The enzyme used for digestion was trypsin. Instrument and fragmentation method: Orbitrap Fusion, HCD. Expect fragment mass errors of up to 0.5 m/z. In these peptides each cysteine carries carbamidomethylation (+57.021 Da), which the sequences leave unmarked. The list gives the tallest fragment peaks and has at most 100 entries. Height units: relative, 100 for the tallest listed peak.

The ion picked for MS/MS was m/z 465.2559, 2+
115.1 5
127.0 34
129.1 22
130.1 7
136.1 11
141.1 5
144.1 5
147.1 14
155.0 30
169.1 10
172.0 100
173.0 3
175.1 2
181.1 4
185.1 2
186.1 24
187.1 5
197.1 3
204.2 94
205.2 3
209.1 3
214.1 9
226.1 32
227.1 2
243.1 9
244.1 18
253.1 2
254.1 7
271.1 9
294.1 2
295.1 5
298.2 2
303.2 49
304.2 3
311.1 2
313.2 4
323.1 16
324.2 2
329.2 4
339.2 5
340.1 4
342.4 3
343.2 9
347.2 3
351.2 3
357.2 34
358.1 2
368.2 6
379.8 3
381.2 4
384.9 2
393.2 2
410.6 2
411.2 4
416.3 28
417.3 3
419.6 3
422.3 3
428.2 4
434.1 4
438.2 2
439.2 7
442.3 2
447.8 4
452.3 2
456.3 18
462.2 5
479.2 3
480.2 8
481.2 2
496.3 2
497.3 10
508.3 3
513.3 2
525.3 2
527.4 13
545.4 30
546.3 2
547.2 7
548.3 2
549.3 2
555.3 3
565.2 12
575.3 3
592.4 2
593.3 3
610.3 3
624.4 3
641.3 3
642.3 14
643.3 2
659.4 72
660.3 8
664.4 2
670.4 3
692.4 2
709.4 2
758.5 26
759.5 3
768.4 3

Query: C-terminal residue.
K (lysine).

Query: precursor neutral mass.
928.497 Da = 2 × (m/z − 1.00728).

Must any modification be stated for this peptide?
No reportable modification.

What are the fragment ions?
- y1, 147.1
- y2, 204.2
- y3, 303.2
- y4, 416.3
- y5, 545.4
- y6, 659.4
- y7, 758.5
- b2, 172.0
- b3, 271.1
- y1-H2O, 129.1
- y2-H2O, 186.1
- y5-H2O, 527.4
- y6-H2O, 641.3
- y6-NH3, 642.3
- b2-NH3, 155.0
- b3-H2O, 253.1
- b3-NH3, 254.1
- b4-NH3, 368.2
- b5-NH3, 497.3
- b6-NH3, 610.3
- b7-NH3, 709.4
- a2, 144.1
- a3, 243.1
- precursor-H2O 2+, 456.3
- y4 M+1, 417.3
- y5 M+1, 546.3
- y6-NH3 M+1, 643.3
- y6 M+1, 660.3
- y7 M+1, 759.5

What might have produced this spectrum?
GNVNELVGK 0.99

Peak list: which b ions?
b2 and b3.

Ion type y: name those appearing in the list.
y1, y2, y3, y4, y5, y6 and y7.